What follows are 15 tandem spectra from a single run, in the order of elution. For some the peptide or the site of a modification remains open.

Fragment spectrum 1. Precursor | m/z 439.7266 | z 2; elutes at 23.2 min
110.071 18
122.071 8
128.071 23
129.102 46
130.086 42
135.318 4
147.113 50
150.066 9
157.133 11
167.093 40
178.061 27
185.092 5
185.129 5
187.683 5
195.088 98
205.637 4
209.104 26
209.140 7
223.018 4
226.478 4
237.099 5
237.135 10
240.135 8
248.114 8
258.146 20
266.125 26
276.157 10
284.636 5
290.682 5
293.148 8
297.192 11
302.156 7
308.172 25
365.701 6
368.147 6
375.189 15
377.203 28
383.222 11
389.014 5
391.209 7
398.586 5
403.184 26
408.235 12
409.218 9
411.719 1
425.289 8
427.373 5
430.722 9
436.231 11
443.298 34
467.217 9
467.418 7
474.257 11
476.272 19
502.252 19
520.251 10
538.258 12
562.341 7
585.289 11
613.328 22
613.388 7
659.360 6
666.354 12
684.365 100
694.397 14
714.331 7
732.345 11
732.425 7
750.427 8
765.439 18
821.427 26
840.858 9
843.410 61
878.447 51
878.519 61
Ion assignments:
y1 147.113
y2 276.157
y3 377.203
y4 476.272
y5 613.328
y6 684.365
y7 821.427
b2 195.088
b3 266.125
b4 403.184
b5 502.252
b6^2 302.156
b7 732.345
y1-18 129.102
y1-17 130.086
y2-18 258.146
y6-18 666.354
b3-18 248.114
b6-18 585.289
b6-18^2 293.148
b7-18 714.331
a2 167.093
a4 375.189
a5 474.257
precursor-18^2 430.722
precursor 878.447
int. HA 209.104
int. HV-28 209.140
int. HV 237.135
int. AHV 308.172
int. AHVT 409.218
Imm-H 110.071
Proposed peptide: GHAHVTEK
Confidence: 0.99

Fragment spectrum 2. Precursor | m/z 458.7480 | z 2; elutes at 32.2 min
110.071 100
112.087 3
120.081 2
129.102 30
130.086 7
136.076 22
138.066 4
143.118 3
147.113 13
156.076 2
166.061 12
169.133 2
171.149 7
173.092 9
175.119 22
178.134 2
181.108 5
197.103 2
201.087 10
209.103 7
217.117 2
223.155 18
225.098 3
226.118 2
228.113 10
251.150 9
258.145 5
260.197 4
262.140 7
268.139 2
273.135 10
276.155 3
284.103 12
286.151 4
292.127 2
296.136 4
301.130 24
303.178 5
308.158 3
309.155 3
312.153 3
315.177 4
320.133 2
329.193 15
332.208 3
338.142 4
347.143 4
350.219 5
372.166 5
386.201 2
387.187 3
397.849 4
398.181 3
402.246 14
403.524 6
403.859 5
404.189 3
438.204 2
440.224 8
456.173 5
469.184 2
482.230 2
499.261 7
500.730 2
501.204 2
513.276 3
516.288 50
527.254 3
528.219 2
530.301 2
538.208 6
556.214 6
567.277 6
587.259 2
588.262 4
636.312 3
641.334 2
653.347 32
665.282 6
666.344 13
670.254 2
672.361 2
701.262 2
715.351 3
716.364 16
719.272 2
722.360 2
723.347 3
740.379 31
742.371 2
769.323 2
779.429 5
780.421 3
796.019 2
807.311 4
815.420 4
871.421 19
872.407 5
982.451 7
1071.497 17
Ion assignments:
y1 147.113
y2 276.155
y4 567.277
y5 666.344
y6 779.429
b2 251.150
b3 350.219
b4 513.276
b5 641.334
y1-18 129.102
y1-17 130.086
y2-18 258.145
y3-18 386.201
y3-17 387.187
b3-18 332.208
a2 223.155
Imm-H 110.071
Imm-Y 136.076
Proposed peptide: HIVYQEK
Confidence: 0.90

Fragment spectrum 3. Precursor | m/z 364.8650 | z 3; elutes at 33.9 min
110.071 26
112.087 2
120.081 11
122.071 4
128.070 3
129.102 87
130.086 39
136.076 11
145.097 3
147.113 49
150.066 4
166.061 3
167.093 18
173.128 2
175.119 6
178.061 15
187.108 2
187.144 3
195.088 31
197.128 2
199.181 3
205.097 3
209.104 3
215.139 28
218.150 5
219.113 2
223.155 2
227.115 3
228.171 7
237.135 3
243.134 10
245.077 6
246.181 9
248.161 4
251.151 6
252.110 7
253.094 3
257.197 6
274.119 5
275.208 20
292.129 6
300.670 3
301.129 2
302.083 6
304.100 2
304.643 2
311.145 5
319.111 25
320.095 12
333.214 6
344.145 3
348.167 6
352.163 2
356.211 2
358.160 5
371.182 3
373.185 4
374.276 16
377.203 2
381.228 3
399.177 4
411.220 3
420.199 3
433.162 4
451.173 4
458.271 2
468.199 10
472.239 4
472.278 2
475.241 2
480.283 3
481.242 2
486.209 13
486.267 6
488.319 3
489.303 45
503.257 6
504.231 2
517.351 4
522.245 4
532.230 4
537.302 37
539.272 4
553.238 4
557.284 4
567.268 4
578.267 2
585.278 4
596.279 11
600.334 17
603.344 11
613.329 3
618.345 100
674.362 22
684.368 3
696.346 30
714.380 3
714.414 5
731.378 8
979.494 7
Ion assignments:
y1 147.113
y3 377.203
y5 613.329
y6 684.368
y7^2 411.220
y9 979.494
b2 215.139
y1-18 129.102
y1-17 130.086
y9-18^2 481.242
b2-18 197.128
a2 187.144
Imm-H 110.071
Proposed peptide: LTGHAHVTEK
Confidence: 0.99

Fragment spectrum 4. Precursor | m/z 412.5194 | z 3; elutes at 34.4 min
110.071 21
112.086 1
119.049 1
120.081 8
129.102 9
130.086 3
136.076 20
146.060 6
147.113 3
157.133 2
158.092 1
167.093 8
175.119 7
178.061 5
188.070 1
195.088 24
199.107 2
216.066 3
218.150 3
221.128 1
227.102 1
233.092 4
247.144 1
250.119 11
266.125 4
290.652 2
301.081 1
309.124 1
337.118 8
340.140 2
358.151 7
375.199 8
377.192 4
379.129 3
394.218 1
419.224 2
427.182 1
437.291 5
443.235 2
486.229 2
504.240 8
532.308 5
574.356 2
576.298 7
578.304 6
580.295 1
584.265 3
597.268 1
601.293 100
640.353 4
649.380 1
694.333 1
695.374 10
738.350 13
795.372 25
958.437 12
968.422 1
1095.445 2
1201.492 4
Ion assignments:
y1 175.119
y3 375.199
y4 504.240
y5 601.293
y6 738.350
y7 795.372
y8 958.437
y1-17 158.092
y4-18 486.229
y5-17 584.265
b5-18^2 309.124
a2 250.119
int. GH-28 167.093
int. GH 195.088
int. PE-28 199.107
int. PE 227.102
int. YGH 358.151
int. PEAE 427.182
Imm-H 110.071
Imm-R-17 112.086
Imm-Y 136.076
Proposed peptide: NYYGHPEAER
Confidence: 0.99

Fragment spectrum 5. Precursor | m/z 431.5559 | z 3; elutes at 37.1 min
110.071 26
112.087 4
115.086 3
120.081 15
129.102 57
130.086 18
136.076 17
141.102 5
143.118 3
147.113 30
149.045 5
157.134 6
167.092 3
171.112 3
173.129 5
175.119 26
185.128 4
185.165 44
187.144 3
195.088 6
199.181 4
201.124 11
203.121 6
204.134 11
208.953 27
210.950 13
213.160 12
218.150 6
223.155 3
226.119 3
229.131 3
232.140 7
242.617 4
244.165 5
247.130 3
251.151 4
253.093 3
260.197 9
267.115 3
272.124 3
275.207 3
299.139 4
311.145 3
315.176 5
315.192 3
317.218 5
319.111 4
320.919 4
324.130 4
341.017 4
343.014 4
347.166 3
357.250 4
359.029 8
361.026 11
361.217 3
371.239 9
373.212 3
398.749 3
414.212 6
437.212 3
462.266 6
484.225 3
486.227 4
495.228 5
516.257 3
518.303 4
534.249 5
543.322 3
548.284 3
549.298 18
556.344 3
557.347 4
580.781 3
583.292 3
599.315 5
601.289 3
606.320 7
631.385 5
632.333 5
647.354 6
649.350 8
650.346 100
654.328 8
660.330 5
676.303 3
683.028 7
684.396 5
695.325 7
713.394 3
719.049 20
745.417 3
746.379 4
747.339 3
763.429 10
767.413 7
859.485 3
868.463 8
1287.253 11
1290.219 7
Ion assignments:
y1 175.119
y2 232.140
y3 347.166
y4 484.225
y4^2 242.617
y5 583.292
y6 654.328
y7 767.413
y8 868.463
a2 203.121
Imm-H 110.071
Imm-R-17 112.087
Proposed peptide: MVGHTIAVHDGR
Confidence: 0.90

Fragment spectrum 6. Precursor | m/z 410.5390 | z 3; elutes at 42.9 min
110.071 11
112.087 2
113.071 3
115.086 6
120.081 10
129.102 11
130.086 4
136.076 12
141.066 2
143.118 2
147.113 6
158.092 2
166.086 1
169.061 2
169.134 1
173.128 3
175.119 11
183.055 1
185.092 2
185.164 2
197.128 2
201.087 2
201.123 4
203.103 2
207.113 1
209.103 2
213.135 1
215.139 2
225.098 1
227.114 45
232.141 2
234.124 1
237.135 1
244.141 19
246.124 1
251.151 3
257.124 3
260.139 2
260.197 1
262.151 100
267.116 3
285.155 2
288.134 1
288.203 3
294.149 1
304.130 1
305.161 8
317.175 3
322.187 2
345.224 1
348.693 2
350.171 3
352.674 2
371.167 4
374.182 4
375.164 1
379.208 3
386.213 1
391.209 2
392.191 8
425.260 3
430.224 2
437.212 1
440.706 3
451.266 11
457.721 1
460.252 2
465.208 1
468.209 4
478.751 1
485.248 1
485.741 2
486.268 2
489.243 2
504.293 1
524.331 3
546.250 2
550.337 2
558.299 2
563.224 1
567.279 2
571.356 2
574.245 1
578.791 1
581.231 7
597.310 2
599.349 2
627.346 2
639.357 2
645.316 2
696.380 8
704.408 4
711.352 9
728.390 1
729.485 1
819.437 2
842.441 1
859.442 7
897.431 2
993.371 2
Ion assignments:
y1 175.119
y2 288.203
y3 425.260
y3^2 213.135
y4 524.331
y5 639.357
y6 696.380
y6^2 348.693
y7 859.442
y7^2 430.224
b5 371.167
y8-18^2 485.248
y8-17^2 485.741
b4-18 225.098
a3 158.092
Imm-H 110.071
Imm-R-17 112.087
Imm-Y 136.076
Proposed peptide: GGAGQYGDVHIR
Confidence: 0.95

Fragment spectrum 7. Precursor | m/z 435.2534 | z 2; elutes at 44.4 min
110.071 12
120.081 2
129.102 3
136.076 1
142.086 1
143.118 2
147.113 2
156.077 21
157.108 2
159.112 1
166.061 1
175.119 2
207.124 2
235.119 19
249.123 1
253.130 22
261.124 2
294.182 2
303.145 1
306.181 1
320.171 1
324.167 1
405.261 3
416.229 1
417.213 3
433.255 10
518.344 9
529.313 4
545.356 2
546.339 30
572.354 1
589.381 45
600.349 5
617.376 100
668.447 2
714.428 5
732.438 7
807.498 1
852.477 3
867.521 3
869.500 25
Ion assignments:
y1 156.077
y2 253.130
y3 324.167
b2 320.171
b3 433.255
b4 546.339
b5 617.376
b6 714.428
y2-18 235.119
b2-17 303.145
b3-17 416.229
b4-17 529.313
b5-17 600.349
a3 405.261
a4 518.344
a5 589.381
precursor 869.500
Imm-H 110.071
Imm-Y 136.076
Proposed peptide: RYILAPH
Confidence: 0.98

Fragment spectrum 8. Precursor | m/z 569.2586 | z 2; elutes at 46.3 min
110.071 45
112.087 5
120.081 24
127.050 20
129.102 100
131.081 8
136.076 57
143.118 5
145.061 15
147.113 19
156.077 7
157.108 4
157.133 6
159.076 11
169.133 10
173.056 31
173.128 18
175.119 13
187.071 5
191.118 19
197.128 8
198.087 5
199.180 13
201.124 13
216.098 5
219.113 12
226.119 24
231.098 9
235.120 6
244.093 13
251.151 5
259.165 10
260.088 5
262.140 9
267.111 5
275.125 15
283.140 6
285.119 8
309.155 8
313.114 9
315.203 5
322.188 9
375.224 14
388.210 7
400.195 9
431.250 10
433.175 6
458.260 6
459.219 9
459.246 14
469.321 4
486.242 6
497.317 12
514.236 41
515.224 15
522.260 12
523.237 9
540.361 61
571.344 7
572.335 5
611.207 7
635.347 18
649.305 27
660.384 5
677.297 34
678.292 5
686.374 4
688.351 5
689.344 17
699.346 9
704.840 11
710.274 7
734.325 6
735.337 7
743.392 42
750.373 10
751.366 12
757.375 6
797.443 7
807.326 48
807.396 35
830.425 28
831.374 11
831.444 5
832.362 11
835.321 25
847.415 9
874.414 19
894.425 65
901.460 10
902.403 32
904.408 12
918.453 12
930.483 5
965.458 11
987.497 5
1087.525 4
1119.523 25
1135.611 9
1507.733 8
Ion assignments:
y1 147.113
y2 262.140
y3 375.224
y4 522.260
y5 635.347
y6 750.373
y7 807.396
y8 894.425
y9 965.458
b2 173.056
b3 244.093
y1-18 129.102
y4-64 458.260
y5-64 571.344
y6-64 686.374
y7-64 743.392
y8-64 830.425
y9-64 901.460
b4-18 313.114
a2 145.061
a3 216.098
Proposed peptide: GDASGN(+0.98)LM(+15.99)LDK
Confidence: 0.99

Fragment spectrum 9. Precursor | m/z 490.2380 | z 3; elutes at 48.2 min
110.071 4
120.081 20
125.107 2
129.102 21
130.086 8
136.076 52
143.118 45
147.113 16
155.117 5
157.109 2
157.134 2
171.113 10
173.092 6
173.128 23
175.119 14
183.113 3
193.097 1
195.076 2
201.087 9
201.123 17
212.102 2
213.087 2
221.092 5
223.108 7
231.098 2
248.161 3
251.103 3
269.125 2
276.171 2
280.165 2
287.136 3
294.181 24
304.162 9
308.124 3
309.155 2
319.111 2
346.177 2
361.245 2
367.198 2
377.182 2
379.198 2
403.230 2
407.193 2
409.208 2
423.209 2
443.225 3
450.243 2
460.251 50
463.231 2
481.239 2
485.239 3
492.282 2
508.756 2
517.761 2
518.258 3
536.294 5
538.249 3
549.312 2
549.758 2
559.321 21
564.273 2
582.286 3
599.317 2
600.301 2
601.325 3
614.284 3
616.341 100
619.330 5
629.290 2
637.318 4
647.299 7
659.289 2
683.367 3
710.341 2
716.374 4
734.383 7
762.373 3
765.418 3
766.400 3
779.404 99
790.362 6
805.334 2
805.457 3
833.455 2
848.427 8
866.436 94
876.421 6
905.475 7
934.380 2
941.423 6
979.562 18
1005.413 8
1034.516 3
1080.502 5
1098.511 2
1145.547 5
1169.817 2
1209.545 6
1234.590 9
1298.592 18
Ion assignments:
y1 147.113
y2 294.181
y3 409.208
y4 538.249
y5 637.318
y6 765.418
y8^2 485.239
y9 1098.511
y9^2 549.758
y10^2 614.284
y11 1298.592
b2 171.113
y1-18 129.102
y1-17 130.086
y2-18 276.171
y8-64 905.475
y9-64 1034.516
y9-18 1080.502
y9-64^2 517.761
y10-18 1209.545
y10-64^2 582.286
y11-64 1234.590
a2 143.118
Imm-F 120.081
Proposed peptide: GLAEEGM(+15.99)KVEDFK
Confidence: 0.99

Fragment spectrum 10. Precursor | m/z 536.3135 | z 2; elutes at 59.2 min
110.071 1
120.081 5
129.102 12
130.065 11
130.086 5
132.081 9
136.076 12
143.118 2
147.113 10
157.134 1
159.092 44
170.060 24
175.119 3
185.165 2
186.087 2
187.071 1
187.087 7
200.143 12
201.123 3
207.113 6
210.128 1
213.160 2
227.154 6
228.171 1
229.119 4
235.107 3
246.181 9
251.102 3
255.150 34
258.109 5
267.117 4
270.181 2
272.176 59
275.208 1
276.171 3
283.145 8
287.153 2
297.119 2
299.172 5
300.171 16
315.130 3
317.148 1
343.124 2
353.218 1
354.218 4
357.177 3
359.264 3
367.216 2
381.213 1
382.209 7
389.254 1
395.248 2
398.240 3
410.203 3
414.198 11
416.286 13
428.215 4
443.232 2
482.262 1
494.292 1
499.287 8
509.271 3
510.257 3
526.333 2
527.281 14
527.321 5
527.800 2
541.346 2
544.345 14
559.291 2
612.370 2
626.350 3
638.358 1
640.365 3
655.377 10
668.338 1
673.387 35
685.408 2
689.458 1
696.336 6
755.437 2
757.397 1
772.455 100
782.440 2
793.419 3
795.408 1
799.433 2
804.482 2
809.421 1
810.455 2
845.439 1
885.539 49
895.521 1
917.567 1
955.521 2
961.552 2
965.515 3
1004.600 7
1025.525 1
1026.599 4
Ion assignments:
y1 147.113
y2 246.181
y3 359.264
y4 416.286
y5 544.345
y6 673.387
y7 772.455
y8 885.539
b2 300.171
y1-18 129.102
y1-17 130.086
y2-18 228.171
y5-17 527.321
y6-18 655.377
b6-17 696.336
b7-17 809.421
a2 272.176
precursor-17^2 527.800
int. LV-28 185.165
int. QG 186.087
int. VE-28 201.123
int. LV 213.160
int. VE 229.119
int. EQ 258.109
int. GIV 270.181
int. EQG-18 297.119
int. QGI 299.172
int. EQG 315.130
int. VEQ 357.177
int. QGIV 398.240
int. VEQG 414.198
int. EQGI 428.215
Imm-W 159.092
Proposed peptide: WLVEQGIVK
Confidence: 0.99

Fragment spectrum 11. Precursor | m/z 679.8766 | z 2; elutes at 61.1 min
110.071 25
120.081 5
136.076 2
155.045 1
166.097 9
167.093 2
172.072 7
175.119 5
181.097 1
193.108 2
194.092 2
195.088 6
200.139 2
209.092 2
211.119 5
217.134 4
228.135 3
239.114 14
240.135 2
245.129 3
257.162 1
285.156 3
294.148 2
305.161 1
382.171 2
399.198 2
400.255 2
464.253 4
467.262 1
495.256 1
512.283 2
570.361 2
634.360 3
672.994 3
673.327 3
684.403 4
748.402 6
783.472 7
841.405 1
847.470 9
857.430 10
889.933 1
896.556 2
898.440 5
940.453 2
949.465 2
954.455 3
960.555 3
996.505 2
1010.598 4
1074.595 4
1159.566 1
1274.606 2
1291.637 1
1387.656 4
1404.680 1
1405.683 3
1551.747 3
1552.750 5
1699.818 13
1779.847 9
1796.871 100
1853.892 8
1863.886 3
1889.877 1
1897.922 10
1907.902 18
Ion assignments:
y2 294.148
y4 464.253
y6 634.360
y7 748.402
y8 847.470
y9 960.555
y10 1074.595
b2 172.072
b3 285.156
b4 399.198
b5 512.283
y4-64 400.255
y6-64 570.361
y7-64 684.403
y8-64 783.472
y9-64 896.556
y10-64 1010.598
b2-17 155.045
b4-17 382.171
b5-17 495.256
a3 257.162
Proposed peptide: GNINIVNGLGLM(+15.99)K
Confidence: 0.90

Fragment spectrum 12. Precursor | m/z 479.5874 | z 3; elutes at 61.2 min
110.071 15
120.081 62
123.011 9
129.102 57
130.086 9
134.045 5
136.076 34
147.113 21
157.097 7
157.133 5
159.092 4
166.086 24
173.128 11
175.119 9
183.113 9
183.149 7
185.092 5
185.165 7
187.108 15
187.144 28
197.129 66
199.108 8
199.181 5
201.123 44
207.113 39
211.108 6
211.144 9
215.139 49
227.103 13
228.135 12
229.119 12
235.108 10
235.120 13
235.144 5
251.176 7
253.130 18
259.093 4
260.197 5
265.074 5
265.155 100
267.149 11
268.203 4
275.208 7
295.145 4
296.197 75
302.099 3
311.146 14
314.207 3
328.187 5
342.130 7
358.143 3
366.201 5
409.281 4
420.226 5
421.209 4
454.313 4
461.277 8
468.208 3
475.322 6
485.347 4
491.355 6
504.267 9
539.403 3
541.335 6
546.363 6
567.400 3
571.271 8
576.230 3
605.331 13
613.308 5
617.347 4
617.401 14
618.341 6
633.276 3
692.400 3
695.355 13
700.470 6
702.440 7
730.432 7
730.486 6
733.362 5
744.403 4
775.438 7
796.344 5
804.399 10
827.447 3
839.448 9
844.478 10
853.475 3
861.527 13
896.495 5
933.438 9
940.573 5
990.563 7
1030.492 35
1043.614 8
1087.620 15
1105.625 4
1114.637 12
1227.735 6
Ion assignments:
y1 147.113
y2 275.208
y4 475.322
y5 546.363
y6 617.401
y7 730.486
y8 861.527
y9 990.563
y10 1087.620
b2 235.108
b5 576.230
y1-18 129.102
y1-17 130.086
a2 207.113
Imm-F 120.081
Proposed peptide: SFDPEMLAASIKK
Confidence: 0.99

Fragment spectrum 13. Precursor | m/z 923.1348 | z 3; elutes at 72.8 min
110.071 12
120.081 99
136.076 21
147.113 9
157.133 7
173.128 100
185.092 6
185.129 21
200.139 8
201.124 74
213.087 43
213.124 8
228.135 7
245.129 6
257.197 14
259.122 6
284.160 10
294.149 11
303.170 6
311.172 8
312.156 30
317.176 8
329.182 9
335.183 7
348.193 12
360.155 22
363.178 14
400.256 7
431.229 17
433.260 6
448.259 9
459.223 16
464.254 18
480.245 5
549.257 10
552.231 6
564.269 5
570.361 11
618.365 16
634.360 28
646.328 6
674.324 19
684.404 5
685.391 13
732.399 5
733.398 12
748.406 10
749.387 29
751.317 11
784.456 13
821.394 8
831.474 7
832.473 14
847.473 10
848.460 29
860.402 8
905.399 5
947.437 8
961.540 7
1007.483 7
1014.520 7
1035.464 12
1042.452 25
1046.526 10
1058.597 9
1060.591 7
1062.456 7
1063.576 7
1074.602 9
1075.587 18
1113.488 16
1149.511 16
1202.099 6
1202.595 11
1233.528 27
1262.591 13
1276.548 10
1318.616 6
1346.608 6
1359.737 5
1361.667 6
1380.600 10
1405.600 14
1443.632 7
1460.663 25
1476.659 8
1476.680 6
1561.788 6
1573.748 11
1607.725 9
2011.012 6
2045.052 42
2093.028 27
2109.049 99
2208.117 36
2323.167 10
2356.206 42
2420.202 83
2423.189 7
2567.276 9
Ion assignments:
y1 147.113
y2 294.149
y4 464.254
y6 634.360
y7 749.387
y8 848.460
y9 961.540
y10 1075.587
y13 1359.737
y20 2109.049
y21 2208.117
y22 2323.167
y23 2420.202
y24 2567.276
b2 201.124
b3 348.193
y4-64 400.256
y6-64 570.361
y7-64 685.391
y8-64 784.456
y20-64 2045.052
y20-17^2 1046.526
y23-64 2356.206
y23-17^2 1202.099
a2 173.128
int. PD-28 185.092
int. NI-28 200.139
int. PD 213.087
int. NI 228.135
int. FP 245.129
int. PDV 312.156
int. FPD 360.155
int. PAGH 363.178
int. LGLM(+15.99) 431.229
int. FPDV 459.223
int. PDVPA 480.245
int. PAGHW 549.257
Imm-H 110.071
Imm-F 120.081
y23-17^2 iso1 1202.595
Proposed peptide: SIFPDVPAGHWSNGNINIVN(+0.98)GLGLM(+15.99)K
Confidence: 0.98

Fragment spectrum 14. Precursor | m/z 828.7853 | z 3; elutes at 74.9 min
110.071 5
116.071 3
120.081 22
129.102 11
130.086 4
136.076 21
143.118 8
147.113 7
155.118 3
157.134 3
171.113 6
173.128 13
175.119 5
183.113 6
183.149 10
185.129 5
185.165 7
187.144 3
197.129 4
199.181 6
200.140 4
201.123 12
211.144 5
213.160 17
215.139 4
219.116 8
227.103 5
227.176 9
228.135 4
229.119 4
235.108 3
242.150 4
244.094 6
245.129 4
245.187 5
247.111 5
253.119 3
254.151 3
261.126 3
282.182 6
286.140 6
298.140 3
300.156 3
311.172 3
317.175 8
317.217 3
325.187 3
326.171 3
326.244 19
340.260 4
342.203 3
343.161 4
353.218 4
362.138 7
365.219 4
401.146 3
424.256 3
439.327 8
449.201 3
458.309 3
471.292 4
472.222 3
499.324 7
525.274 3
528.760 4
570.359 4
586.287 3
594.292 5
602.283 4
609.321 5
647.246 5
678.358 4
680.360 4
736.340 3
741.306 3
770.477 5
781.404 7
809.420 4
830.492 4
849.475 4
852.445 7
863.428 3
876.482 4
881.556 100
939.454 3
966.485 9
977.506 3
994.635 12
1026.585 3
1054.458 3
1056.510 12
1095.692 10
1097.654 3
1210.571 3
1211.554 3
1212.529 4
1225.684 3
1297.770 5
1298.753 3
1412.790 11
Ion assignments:
y1 147.113
y3 317.217
y5 609.321
y6 680.360
y7 781.404
y8 852.445
y9 966.485
b2 213.160
b3 326.244
b4 439.327
y1-18 129.102
y1-17 130.086
a2 185.165
Imm-Y 136.076
Proposed peptide: IVLLLPGPINDQGWNATAYEGLK with an M+2 precursor
Confidence: 0.90

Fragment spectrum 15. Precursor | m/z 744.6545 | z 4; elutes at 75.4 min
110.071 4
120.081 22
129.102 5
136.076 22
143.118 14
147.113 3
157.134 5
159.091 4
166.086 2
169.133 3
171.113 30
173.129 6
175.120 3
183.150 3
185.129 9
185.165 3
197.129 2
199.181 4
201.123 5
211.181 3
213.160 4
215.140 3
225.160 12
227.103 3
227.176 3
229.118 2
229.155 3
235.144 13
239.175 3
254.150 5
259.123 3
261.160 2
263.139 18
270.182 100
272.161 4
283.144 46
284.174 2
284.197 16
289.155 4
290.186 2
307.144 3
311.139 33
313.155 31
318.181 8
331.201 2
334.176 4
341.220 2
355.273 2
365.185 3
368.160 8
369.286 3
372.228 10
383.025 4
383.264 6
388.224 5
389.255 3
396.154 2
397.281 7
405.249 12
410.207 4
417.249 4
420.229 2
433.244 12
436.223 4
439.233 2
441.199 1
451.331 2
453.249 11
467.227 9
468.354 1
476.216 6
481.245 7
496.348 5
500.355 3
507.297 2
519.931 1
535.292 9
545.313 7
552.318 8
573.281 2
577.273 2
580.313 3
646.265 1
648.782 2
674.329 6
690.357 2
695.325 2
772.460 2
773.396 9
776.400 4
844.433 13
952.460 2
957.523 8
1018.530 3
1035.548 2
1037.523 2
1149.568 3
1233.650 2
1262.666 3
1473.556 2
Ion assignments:
y1 147.113
y2 284.174
y5 573.281
y6 674.329
y7 773.396
y8 844.433
y9 957.523
b2 185.129
b3 272.161
y1-18 129.102
b3-18 254.150
a2 157.134
Imm-H 110.071
Proposed peptide: IASLSSGGLDTLPHN(+0.98)GAVLTLLAVTGMTHK
Confidence: 0.75
Next best: IASLSSGGLDTLPHNGAVLTLLAVTGMTHK with an M+1 precursor 0.15
Either deamidation, or the instrument picked a heavier isotope.

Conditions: The digesting enzyme was trypsin. Run on Orbitrap Exploris 480.